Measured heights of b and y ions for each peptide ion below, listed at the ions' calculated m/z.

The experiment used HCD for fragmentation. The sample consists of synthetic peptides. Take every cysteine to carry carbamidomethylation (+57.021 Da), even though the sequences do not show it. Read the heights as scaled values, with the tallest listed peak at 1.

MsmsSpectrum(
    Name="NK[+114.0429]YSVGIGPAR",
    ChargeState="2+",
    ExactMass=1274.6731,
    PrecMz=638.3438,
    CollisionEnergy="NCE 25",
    ms2=[(175.119, 0.04, "y1"), (343.209, 0.07, "y3"), (357.188, 0.53, "b2"), (400.230, 0.37, "y4"), (513.314, 0.06, "y5"), (520.251, 0.24, "b3"), (570.336, 0.43, "y6"), (581.322, 0.39, "y10++"), (607.283, 0.07, "b4"), (669.404, 0.17, "y7"), (706.352, 0.13, "b5"), (756.436, 0.50, "y8"), (763.373, 0.04, "b6"), (876.457, 0.18, "b7"), (919.500, 1.00, "y9"), (933.479, 0.03, "b8"), (1101.569, 0.02, "b10")]
)

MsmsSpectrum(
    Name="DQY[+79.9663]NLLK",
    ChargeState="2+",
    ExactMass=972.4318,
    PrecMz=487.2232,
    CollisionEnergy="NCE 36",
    ms2=[(147.113, 1.00, "y1"), (244.093, 0.30, "b2"), (260.197, 0.60, "y2"), (373.281, 0.18, "y3"), (487.122, 0.09, "b3"), (487.324, 0.21, "y4"), (601.165, 0.13, "b4"), (714.249, 0.08, "b5"), (730.354, 0.50, "y5")]
)

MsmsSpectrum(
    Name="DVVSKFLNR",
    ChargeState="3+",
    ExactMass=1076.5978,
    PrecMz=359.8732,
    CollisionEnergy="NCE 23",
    ms2=[(175.119, 0.01, "y1"), (215.103, 0.14, "b2"), (289.162, 0.03, "y2"), (339.208, 0.13, "y5++"), (382.724, 0.33, "y6++"), (402.246, 0.07, "y3"), (432.259, 1.00, "y7++"), (481.793, 0.01, "y8++"), (549.314, 0.22, "y4"), (677.409, 0.06, "y5"), (764.441, 0.06, "y6")]
)

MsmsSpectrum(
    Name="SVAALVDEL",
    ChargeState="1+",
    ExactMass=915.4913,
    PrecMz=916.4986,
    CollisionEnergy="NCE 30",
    ms2=[(132.102, 0.01, "y1"), (187.108, 0.15, "b2"), (258.145, 0.57, "b3"), (261.145, 0.02, "y2"), (329.182, 1.00, "b4"), (376.171, 0.05, "y3"), (442.266, 0.48, "b5"), (541.334, 0.06, "b6"), (588.324, 0.04, "y5"), (656.361, 0.04, "b7"), (785.404, 0.03, "b8")]
)

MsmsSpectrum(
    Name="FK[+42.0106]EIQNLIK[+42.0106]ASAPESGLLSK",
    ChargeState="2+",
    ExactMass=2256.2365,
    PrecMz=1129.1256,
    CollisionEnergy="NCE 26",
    ms2=[(147.113, 0.01, "y1"), (234.145, 0.10, "y2"), (318.181, 0.32, "b2"), (347.229, 0.12, "y3"), (447.224, 0.44, "b3"), (460.313, 0.02, "y4"), (517.334, 0.08, "y5"), (560.308, 0.21, "b4"), (604.366, 0.14, "y6"), (688.366, 0.13, "b5"), (802.409, 0.13, "b6"), (830.462, 1.00, "y8"), (901.499, 0.38, "y9"), (915.493, 0.37, "b7"), (970.539, 0.02, "y18++"), (988.531, 0.68, "y10"), (1028.578, 0.25, "b8"), (1059.568, 0.71, "y11"), (1198.683, 0.19, "b9"), (1229.674, 0.98, "y12"), (1269.720, 0.13, "b10"), (1342.758, 0.53, "y13"), (1356.752, 0.06, "b11"), (1427.789, 0.06, "b12"), (1455.842, 0.16, "y14"), (1569.885, 0.28, "y15"), (1697.943, 0.13, "y16"), (1811.027, 0.04, "y17"), (1940.070, 0.03, "y18")]
)

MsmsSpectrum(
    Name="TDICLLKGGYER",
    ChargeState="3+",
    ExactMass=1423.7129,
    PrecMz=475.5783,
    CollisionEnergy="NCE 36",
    ms2=[(175.119, 0.33, "y1"), (217.082, 0.20, "b2"), (304.162, 0.04, "y2"), (330.166, 0.02, "b3"), (355.185, 0.12, "y6++"), (411.727, 0.04, "y7++"), (467.225, 0.02, "y3"), (468.269, 0.04, "y8++"), (524.246, 0.11, "y4"), (548.284, 0.22, "y9++"), (581.268, 1.00, "y5"), (604.826, 0.05, "y10++"), (662.340, 0.05, "y11++"), (709.363, 0.73, "y6"), (822.447, 0.52, "y7"), (935.531, 0.26, "y8"), (1095.562, 0.14, "y9")]
)

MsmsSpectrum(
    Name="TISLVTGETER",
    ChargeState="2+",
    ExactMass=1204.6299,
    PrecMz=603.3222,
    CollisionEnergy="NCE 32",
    ms2=[(175.119, 0.10, "y1"), (215.139, 0.26, "b2"), (302.171, 0.14, "b3"), (304.162, 0.02, "y2"), (405.209, 0.06, "y3"), (415.255, 0.03, "b4"), (534.252, 0.02, "y4"), (591.273, 0.24, "y5"), (692.321, 0.65, "y6"), (791.389, 0.47, "y7"), (904.473, 0.16, "y8"), (991.505, 1.00, "y9")]
)

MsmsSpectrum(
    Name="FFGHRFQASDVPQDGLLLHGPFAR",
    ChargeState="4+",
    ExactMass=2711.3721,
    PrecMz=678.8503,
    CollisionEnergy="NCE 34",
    ms2=[(175.119, 0.48, "y1"), (295.144, 0.15, "b2"), (342.682, 0.41, "y6++"), (399.224, 0.11, "y7++"), (455.767, 0.11, "y8++"), (460.730, 0.16, "b7++"), (474.261, 0.23, "y13+++"), (490.277, 0.25, "y4"), (496.248, 0.12, "b8++"), (512.309, 0.04, "y9++"), (539.765, 0.08, "b9++"), (540.819, 0.12, "y10++"), (547.299, 1.00, "y5"), (597.278, 0.78, "b10++"), (645.326, 0.12, "b5"), (646.812, 0.33, "b11++"), (662.362, 0.08, "y12++"), (684.358, 0.89, "y6"), (695.339, 0.08, "b12++"), (710.888, 0.62, "y13++"), (759.368, 0.07, "b13++"), (792.394, 0.12, "b6"), (797.442, 0.55, "y7"), (806.752, 0.07, "y22+++"), (816.881, 0.05, "b14++"), (845.392, 0.14, "b15++"), (861.452, 0.10, "y16++"), (901.934, 0.05, "b16++"), (910.526, 0.30, "y8"), (920.453, 0.05, "b7"), (958.476, 0.04, "b17++"), (1023.610, 0.04, "y9"), (1034.534, 0.04, "y19++"), (1080.631, 0.12, "y10"), (1112.585, 0.04, "y20++"), (1193.549, 0.44, "b10"), (1292.617, 0.15, "b11"), (1323.717, 0.05, "y12"), (1420.770, 0.07, "y13")]
)

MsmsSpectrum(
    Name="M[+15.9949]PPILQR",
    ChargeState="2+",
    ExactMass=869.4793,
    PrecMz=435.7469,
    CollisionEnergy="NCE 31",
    ms2=[(175.119, 0.10, "y1"), (245.095, 0.03, "b2"), (303.178, 0.05, "y2"), (313.703, 0.22, "y5++"), (362.229, 0.22, "y6++"), (416.262, 0.21, "y3"), (529.346, 0.18, "y4"), (626.398, 1.00, "y5"), (723.451, 0.20, "y6")]
)